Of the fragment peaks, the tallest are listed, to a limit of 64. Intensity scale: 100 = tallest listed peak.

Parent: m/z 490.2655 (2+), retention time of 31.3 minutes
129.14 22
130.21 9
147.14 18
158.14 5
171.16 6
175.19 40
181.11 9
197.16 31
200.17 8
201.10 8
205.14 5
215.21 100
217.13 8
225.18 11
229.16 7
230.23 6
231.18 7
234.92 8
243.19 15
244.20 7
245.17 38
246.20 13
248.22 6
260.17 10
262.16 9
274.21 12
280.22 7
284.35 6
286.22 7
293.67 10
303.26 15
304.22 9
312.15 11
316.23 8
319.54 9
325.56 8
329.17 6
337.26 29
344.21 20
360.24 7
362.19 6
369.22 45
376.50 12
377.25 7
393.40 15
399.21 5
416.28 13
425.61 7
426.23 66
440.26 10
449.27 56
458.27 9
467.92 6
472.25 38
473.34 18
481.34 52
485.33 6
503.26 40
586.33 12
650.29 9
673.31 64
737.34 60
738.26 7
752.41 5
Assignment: EISM[Oxidation]SIKR [secure]
Formula: C40H74N12O14S; Monoisotopic mass: 978.5168 Da; Matched intensity: 45%; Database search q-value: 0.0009
Fragment annotation:
  175.19 y1
  303.26 y2
  416.28 y3
  503.26 y4
  650.29 y5
  737.34 y6
  369.22 y6++
  426.23 y7++
  243.19 b2
  158.14 y1-NH3
  286.22 y2-NH3
  399.21 y3-NH3
  485.33 y4-H2O
  225.18 b2-H2O
  312.15 b3-H2O
  215.21 a2
  481.34 parent-H2O++
  738.26 y6 M+1

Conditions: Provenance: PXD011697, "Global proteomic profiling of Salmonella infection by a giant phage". Taxon: Salmonella phage SPN3US. Recorded for this sample: material: cells; medium: M9CA medium with glucose. Protein cleavage by trypsin. The data come from Orbitrap Fusion Lumos. Low-resolution MS/MS; allow 0.5 m/z on fragment masses.